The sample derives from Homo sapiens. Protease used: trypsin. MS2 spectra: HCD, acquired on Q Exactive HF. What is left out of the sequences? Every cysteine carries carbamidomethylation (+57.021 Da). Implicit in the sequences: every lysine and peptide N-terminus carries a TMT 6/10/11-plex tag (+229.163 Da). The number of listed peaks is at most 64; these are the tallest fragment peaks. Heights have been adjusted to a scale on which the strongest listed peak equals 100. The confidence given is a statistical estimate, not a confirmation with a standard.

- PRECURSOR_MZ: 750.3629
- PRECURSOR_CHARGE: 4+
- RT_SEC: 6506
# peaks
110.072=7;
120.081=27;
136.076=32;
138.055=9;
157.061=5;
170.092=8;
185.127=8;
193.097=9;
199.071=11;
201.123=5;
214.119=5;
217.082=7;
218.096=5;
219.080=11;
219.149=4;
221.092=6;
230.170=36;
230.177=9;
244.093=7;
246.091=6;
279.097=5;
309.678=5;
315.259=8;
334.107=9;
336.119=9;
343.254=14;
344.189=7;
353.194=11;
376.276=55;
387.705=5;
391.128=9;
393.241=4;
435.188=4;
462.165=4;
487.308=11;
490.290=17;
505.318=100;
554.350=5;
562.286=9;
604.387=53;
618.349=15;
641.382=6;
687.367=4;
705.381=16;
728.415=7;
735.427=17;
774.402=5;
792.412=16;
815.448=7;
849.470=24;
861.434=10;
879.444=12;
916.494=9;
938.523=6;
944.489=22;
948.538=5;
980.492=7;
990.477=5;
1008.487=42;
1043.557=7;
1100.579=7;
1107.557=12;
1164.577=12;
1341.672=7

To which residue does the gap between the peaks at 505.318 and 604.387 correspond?
For a gap of 99.069, the match is valine (V), with residue mass 99.068.

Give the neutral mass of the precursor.
Take the m/z, subtract 1.00728, multiply what remains by 4, and you get 2997.422 Da.

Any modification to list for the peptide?
Yes. On the peptide: oxidation on M2 and oxidation on M13.

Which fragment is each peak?
y1 +K = 376.276, y2 +E = 505.318, y3 +V = 604.387, y4 +M = 735.427, y5 +N = 849.470, y6 +V = 948.538, b1 +I = 343.254, b2 +M(ox) = 490.290, b3 +Q = 618.349, b4 +S = 705.381, b5 +S = 792.412, b6 +S = 879.444, b7 +E = 1008.487, b8 +V = 1107.557, b9 +G = 1164.577, y2-H2O = 487.308, b3-CH4SO = 554.350, b4-CH4SO = 641.382, b4-H2O = 687.367, b5-CH4SO = 728.415, b5-H2O = 774.402, b6-CH4SO = 815.448, b6-H2O = 861.434, b7-CH4SO = 944.489, b7-H2O = 990.477, b8-CH4SO = 1043.557, b9-CH4SO = 1100.579, a1 = 315.259, a7 = 980.492, GY-CO internal = 193.097, SE-H2O internal = 199.071, VN internal = 214.119, SE internal = 217.082, NM-CO internal = 218.096, AM(ox) internal = 219.080, GY internal = 221.092, AGD internal = 244.093, NM internal = 246.091, YD internal = 279.097, DAM(ox) internal = 334.107, GYD internal = 336.119, M(ox)AGD internal = 391.128, VGYD internal = 435.188, imm F = 120.081, imm Y = 136.076, tag ion = 230.170

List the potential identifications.
IM(ox)QSSSEVGYDAM(ox)AGDFVNMVEK (prob. 0.99)

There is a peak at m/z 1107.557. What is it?
The identity of the m/z 1107.557 peak is b8: the first 8 residues (IMQSSSEV), charge 1+.